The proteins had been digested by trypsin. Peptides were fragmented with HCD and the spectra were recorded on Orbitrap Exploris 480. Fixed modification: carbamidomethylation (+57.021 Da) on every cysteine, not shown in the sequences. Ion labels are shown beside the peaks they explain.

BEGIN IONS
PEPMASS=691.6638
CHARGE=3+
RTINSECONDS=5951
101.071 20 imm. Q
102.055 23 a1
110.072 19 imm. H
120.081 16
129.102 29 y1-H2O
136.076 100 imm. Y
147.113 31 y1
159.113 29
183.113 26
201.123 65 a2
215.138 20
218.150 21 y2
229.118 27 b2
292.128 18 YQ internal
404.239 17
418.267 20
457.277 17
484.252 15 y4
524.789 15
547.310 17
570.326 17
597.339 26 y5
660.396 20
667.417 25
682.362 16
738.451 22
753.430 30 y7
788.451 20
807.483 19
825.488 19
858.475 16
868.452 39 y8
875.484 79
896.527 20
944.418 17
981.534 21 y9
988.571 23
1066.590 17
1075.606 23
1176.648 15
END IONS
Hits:
1. EVYQDAEQELDGVIEHAK	90%
Formula: C89H137N23O34
Error: -0.1 ppm
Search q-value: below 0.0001
Neutral mass: 2071.970 Da
Order not shown by the fragments: E1-V2, Y3-E9, G12-V13, E15-H16
Likely also present: KGVTAPIASATSLSQLESLAK, charge 3, m/z 691.39; its peaks: 418.267 -> y4; 457.277 -> b5; 547.310 -> y5; 660.396 -> y6; 667.417 -> b7; 738.451 -> b8; 788.451 -> y7; 825.488 -> b9; 875.484 -> y8; 896.527 -> b10; 988.571 -> y9; 1075.606 -> y10; 1176.648 -> y11